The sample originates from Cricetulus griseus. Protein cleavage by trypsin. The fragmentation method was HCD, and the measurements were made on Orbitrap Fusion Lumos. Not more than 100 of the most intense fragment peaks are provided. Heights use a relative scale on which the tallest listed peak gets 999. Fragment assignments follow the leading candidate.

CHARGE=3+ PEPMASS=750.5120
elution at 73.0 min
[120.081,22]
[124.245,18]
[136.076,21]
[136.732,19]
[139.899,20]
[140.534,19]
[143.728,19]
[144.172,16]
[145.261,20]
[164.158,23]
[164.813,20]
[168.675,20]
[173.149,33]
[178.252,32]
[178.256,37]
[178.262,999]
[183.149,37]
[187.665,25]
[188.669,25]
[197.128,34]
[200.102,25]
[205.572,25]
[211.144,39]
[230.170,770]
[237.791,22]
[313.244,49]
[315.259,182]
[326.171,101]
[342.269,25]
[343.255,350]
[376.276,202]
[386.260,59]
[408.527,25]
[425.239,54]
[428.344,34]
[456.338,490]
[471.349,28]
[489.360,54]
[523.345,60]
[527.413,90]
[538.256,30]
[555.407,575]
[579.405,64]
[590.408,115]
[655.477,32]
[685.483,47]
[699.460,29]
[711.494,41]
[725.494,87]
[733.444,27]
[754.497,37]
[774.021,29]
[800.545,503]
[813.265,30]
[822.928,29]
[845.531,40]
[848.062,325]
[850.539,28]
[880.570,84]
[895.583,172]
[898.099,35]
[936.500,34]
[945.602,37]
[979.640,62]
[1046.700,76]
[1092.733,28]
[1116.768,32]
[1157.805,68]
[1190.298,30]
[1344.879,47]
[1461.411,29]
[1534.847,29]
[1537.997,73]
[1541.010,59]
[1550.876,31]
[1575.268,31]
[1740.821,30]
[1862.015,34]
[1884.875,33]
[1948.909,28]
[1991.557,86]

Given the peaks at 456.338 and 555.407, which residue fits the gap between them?
Difference 99.069, in line with valine (V) (residue mass 99.068).

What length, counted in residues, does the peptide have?
The peptide is 14 residues long.

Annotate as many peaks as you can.
230.17 -> cleaved tag, 555.41 -> b3, 800.55 -> y5, 456.34 -> b2, 343.26 -> b1, 848.06 -> y11++, 376.28 -> y1, 315.26 -> a1, 895.58 -> PVEVIK[+229.1629] internal, 590.41 -> y3, 326.17 -> PVE internal, 527.41 -> a3, 725.49 -> b9++, 880.57 -> b6, 1157.81 -> y6, 579.41 -> y6++, 979.64 -> b7, 489.36 -> y2, 425.24 -> VPVE internal, 685.48 -> y8++, 211.14 -> PI internal, 183.15 -> PI-CO internal, 197.13 -> VP internal, 428.34 -> a2, 699.46 -> EVIK[+229.1629] internal, 774.02 -> b10++, 1092.73 -> b8, 471.35 -> y2-H2O

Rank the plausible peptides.
[+229.1629]-ILVPVEVIK[+229.1629]PITLK[+229.1629]
Estimated probability: 99%

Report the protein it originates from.
Plexin-A4 (Plxna4, A0A9J7HB41), residues 709 to 722; the same sequence is also encoded elsewhere (other genes: 2).

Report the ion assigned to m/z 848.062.
m/z: 848.062 | Ion: y11++ | Description: the last 11 residues (PVEVIKPITLK), charge 2+